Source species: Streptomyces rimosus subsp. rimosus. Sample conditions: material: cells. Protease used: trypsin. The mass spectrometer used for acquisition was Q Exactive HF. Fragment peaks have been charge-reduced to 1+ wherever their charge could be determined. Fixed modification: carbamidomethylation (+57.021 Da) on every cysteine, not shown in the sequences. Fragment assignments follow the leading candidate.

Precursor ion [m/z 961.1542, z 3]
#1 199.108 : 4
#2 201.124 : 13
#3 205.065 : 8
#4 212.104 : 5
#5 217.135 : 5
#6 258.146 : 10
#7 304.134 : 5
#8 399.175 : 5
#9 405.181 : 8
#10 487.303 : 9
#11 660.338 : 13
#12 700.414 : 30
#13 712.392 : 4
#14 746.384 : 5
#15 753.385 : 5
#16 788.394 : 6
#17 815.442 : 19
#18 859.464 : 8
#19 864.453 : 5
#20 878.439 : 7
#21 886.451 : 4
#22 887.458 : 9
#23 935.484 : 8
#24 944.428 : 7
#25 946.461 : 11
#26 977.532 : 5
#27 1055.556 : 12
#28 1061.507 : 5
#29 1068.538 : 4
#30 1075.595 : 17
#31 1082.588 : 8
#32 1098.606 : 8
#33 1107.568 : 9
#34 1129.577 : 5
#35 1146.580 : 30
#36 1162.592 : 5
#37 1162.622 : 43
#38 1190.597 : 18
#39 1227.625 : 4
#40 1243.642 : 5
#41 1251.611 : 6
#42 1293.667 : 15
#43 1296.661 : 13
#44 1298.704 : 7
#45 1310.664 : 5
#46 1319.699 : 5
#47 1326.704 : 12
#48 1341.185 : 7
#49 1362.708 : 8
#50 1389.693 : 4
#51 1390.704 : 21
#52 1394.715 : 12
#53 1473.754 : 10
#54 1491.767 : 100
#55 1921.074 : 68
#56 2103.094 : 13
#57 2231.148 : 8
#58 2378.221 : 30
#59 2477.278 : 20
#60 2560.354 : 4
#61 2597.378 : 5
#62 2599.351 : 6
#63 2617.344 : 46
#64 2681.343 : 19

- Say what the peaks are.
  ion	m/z
y14	1491.767
y24-CH4SO	2617.344
y11	1162.622
y21	2378.221
y7	700.414
b10	1146.580
b12	1390.704
y22	2477.278
y24	2681.343
y8	815.442
y10	1075.595
y12	1293.667
y19	2103.094
b2	201.124
b12-CH4SO	1326.704
y13	1394.715
b3	258.146
y14-H2O	1473.754
y20-NH3++	1107.568
y5	487.303
GM(ox) internal	205.065
b8	935.484
y20	2231.148
b4	405.181
a12	1362.708
y24++	1341.185
y14++	746.384
PN internal	212.104
b11	1243.642
VGM(ox) internal	304.134
PT internal	199.108

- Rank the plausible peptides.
  TVGM(ox)VFQRPNPFPTMSIFDNVAAGLR (prob. 99%)

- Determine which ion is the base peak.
  The peak at m/z 1491.767 comes from y14, that is, the last 14 residues (PTMSIFDNVAAGLR), charge 1+.

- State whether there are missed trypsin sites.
  There are none.